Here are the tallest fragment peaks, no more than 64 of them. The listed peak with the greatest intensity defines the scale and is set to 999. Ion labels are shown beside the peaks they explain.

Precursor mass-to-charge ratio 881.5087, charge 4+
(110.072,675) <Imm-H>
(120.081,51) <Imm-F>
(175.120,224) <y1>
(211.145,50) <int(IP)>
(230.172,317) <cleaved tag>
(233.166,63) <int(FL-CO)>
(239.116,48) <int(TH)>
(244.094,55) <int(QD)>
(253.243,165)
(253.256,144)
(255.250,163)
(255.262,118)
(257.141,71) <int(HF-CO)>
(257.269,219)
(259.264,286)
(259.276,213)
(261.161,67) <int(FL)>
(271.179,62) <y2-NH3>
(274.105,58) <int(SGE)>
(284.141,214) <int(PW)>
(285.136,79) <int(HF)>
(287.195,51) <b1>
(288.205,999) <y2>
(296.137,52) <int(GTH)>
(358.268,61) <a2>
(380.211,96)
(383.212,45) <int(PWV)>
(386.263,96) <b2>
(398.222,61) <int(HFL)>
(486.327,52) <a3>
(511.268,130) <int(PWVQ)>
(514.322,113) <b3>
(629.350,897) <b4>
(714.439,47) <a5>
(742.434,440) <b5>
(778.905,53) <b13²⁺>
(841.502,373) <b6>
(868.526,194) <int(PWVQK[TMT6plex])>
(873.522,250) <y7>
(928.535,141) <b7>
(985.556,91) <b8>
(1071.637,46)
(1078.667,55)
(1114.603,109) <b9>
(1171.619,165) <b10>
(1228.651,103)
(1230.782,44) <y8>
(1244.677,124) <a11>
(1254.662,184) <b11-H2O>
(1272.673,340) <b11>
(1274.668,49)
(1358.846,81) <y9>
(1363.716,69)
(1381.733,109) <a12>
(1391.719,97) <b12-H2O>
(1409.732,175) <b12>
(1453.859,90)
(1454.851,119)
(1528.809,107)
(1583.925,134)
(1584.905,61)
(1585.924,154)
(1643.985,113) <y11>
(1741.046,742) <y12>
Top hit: [TMT6plex]-GVQDIVSGEGTHFLIPWVQK[TMT6plex]PIIFDIR (almost certain)
PTMs: a TMT 6/10/11-plex tag on the N-terminus and a TMT 6/10/11-plex tag on K20 | Chemical formula: C160[13C]8H262N38[15N]2O42 | Monoisotopic mass: 3521.9804 Da | Mass error: +7.2 ppm | Bond coverage: 20 of 26 | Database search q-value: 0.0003 | Organism: Mytilus galloprovincialis | Measured neutral mass: 3522.006 Da

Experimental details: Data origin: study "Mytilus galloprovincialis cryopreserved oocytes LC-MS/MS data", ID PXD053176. Derived from Mytilus galloprovincialis. Experimental condition: material: oocytes; multiplexed conditions: seawater control, DMSO 1.5 M, ethylene glycol 1.5 M, each cryoprotectant with flash freezing or monitored slow freezing; fraction: 8. Cleaved with trypsin. Data acquired on LTQ Orbitrap Elite.